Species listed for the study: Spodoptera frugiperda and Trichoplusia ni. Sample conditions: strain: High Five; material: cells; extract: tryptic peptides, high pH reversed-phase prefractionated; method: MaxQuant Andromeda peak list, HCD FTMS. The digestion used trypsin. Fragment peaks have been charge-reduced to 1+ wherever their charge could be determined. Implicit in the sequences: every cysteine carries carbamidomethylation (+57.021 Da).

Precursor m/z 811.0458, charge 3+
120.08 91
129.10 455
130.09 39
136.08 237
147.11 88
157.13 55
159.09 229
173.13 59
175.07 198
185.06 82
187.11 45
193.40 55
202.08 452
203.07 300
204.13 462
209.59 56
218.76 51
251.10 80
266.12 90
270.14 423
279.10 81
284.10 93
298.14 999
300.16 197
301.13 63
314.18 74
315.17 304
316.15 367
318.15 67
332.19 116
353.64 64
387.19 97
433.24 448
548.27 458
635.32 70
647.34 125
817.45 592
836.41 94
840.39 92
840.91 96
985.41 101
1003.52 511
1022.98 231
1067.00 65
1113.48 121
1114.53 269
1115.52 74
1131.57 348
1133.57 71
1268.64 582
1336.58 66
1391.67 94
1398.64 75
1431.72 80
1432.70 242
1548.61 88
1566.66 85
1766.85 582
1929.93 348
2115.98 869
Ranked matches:
1. DSIADYSTFYHQWGLVDTQGK, 99%
PTMs: none
Precursor error: +1.1 ppm
Explained intensity: 76%
Backbone bonds with an ion: 16 of 20
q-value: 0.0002
From protein: Carboxypeptidase (LOC113493178, A0A7E5VET8)
Protein positions: 243-263
Species: Trichoplusia ni
Precursor neutral mass: 2430.116 Da
Ion assignments:
- imm. F, 120.08
- y1-H2O, 129.10
- y1-NH3, 130.09
- imm. Y, 136.08
- y1, 147.11
- imm. W, 159.09
- a2, 175.07
- b2-H2O, 185.06
- y2-NH3, 187.11
- b2, 203.07
- y2, 204.13
- int. YS, 251.10
- y5-NH3 2+, 266.12
- int. DY, 279.10
- b3-H2O, 298.14
- int. IAD, 300.16
- int. YH, 301.13
- y3-H2O, 314.18
- y3-NH3, 315.17
- b3, 316.15
- y3, 332.19
- b4, 387.19
- y4, 433.24
- y5, 548.27
- y6, 647.34
- y8, 817.45
- y9, 1003.52
- y17 2+, 1022.98
- y10, 1131.57
- y11, 1268.64
- y12, 1431.72
- y15, 1766.85
- y16, 1929.93
- y18, 2115.98